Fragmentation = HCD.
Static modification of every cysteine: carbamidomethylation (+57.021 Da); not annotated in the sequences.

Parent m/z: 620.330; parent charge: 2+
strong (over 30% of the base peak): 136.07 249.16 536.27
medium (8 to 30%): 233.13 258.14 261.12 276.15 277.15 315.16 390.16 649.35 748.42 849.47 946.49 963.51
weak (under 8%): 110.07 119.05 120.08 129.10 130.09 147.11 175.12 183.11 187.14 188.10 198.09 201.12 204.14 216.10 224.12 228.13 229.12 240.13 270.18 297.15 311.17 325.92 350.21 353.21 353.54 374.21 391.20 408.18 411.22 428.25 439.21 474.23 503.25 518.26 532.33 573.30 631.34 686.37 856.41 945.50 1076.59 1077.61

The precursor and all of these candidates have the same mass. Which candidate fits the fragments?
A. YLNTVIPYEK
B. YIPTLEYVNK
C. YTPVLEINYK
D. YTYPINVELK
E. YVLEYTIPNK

A, which is YLNTVIPYEK. Matches among the b and y ions: 10 for A, 5 for B, 2 for C, 2 for D and 2 for E.

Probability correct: 99%
Peaks accounted for: 147.11 y1, 276.15 y2, 536.27 y4, 649.35 y5, 748.42 y6, 849.47 y7, 963.51 y8, 1076.59 y9, 277.15 b2, 391.20 b3, 129.10 y1-18, 130.09 y1-17, 258.14 y2-18, 518.26 y4-18, 631.34 y5-18, 945.50 y8-18, 474.23 b4-18, 573.30 b5-18, 946.49 b8-18, 249.16 a2, 183.11 internal TV-18, 188.10 internal NT-28, 198.09 internal NT-18, 201.12 internal TV, 216.10 internal NT, 228.13 internal LN, 233.13 internal PY-28, 261.12 internal PY, 297.15 internal NTV-18, 315.16 internal NTV, 374.21 internal IPY, 390.16 internal PYE, 428.25 internal LNTV, 503.25 internal IPYE, 136.07 Imm-Y